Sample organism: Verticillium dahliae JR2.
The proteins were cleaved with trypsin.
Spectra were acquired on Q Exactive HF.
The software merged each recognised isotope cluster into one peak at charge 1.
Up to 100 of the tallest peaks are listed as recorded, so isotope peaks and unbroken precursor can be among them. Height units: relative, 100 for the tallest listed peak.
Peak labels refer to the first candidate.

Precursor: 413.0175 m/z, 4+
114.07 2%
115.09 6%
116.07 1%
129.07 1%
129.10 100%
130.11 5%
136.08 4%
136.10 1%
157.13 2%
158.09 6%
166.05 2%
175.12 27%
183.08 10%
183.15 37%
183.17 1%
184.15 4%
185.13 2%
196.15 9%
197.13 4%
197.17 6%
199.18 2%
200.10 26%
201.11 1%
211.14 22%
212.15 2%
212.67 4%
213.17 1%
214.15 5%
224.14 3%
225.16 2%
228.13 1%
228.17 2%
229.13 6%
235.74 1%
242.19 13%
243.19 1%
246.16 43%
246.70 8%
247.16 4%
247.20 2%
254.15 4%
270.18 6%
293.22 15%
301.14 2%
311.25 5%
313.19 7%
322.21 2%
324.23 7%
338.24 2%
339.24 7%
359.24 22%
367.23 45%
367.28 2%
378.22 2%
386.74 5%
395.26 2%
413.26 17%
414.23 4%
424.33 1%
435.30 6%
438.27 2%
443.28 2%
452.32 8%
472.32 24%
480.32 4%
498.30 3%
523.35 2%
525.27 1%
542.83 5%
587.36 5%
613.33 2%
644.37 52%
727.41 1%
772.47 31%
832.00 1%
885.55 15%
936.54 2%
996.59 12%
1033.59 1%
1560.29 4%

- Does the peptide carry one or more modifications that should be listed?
  No modifications to list.

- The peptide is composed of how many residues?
  Number of residues: 15.

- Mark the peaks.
  175.12 [y1], 246.16 [y2], 359.24 [y3], 472.32 [y4], 587.36 [y5], 644.37 [y6], 772.47 [y7], 386.74 [y7(2+)], 885.55 [y8], 443.28 [y8(2+)], 542.83 [y10(2+)], 242.19 [b2], 339.24 [b3], 452.32 [b4], 158.09 [y1-NH3], 229.13 [y2-NH3], 378.22 [y7-NH3(2+)], 996.59 [y9-NH3], 498.30 [y9-H2O(2+)], 225.16 [b2-NH3], 322.21 [b3-NH3], 435.30 [b4-NH3], 523.35 [b10-NH3(2+)], 311.25 [a3], 424.33 [a4], 157.13 [internal IA-CO], 183.15 [internal PI-CO], 185.13 [internal IA], 200.10 [internal AQ], 211.14 [internal PI], 313.19 [internal IAQ], 324.23 [internal PII], 395.26 [internal PIIA], 414.23 [internal LKGD], 184.15 [internal PI-CO iso1], 201.11 [internal AQ iso1], 212.15 [internal PI iso1], 243.19 [b2 iso1], 247.16 [y2 iso1]

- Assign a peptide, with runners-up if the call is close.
  IKPIIAQLKGDLLAR, 0.98

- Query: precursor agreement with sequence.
  With a calculated m/z of 413.0173, the error comes to +0.6 ppm.

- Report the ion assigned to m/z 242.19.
  The peak at m/z 242.19 is b2: the first 2 residues (IK), charge 1+.

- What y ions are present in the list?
  y1, y2, y3, y4, y5, y6, y7, y8 and y10.

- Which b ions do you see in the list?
  b2, b3 and b4.